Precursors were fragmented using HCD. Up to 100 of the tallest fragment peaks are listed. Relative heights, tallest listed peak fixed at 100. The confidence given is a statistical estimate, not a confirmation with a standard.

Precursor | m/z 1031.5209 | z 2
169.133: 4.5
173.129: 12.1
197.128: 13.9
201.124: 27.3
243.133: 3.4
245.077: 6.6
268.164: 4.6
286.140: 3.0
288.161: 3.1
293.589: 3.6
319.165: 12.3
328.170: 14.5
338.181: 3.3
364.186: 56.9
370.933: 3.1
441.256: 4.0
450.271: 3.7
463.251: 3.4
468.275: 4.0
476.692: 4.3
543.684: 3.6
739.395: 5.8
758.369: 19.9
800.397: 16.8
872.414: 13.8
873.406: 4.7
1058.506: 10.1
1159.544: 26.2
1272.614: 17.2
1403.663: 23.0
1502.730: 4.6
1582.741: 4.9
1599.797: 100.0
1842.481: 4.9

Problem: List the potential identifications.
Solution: SLYVPVMITWNPHWYR, probability 0.99

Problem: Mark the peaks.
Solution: 338.181: y2 | 758.369: y5 | 872.414: y6 | 1058.506: y7 | 1159.544: y8 | 1272.614: y9 | 1403.663: y10 | 1502.730: y11 | 1599.797: y12 | 800.397: y12++ | 201.124: b2 | 364.186: b3 | 463.251: b4 | 1582.741: y12-NH3 | 173.129: a2 | 169.133: int. VP-CO | 197.128: int. VP | 328.170: int. PVM

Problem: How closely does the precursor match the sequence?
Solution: Taking 1031.5220 as the calculated m/z, the error equals -1.1 ppm.

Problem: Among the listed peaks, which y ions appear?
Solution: y2, y5, y6, y7, y8, y9, y10, y11 and y12.